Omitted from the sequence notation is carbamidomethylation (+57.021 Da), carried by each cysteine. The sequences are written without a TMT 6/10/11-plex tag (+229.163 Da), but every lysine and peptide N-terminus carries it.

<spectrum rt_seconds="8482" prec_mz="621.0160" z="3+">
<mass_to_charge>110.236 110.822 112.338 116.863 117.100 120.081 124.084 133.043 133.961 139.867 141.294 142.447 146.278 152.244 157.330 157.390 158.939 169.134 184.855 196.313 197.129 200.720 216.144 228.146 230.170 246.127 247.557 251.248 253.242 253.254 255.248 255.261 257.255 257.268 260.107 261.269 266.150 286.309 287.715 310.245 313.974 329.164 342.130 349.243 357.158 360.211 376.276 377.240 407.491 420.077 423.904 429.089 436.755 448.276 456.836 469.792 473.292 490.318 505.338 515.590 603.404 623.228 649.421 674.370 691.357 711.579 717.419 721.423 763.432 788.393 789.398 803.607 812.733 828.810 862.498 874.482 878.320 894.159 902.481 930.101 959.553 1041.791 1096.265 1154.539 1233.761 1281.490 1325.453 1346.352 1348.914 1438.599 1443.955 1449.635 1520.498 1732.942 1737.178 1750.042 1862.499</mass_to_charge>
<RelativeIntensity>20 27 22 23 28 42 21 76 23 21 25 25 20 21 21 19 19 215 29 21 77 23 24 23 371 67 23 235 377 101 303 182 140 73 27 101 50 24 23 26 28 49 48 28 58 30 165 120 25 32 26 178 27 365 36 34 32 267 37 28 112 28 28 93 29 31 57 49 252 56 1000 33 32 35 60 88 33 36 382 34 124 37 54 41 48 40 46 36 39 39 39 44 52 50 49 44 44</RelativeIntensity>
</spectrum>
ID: FAPEDIPVCLNK, 0.99
Modified residues: only the fixed ones
Elemental formula: C79[13C]8H139N17[15N]2O23S
Precursor error: +2.2 ppm
Bond coverage: 10 of 11
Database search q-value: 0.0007
Cleavage: one end was not made by the enzyme
Residues the ladder does not order: P3-E4
Explained peaks:
mz,ion
120.081,imm(F)
133.043,imm(C(cam))
230.170,cleaved tag
342.130,PED internal
349.243,a1
357.158,PVC internal
376.276,y1
377.240,b1
448.276,b2
473.292,y2-NH3
490.318,y2
603.404,y3
674.370,b4
763.432,y4
789.398,b5
862.498,y5
874.482,a6
902.481,b6
959.553,y6

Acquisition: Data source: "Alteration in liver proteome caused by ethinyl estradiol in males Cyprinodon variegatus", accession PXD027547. organism=Cyprinodon variegatus. The sample: run type: fraction series; material: liver; sex: male; TMT mix: 5 ethinyl estradiol 100 ng/L pools and 5 solvent control (DMSO) pools; time: 7 days exposure. Proteins were subjected to digestion with trypsin. Instrument used: LTQ Orbitrap Elite.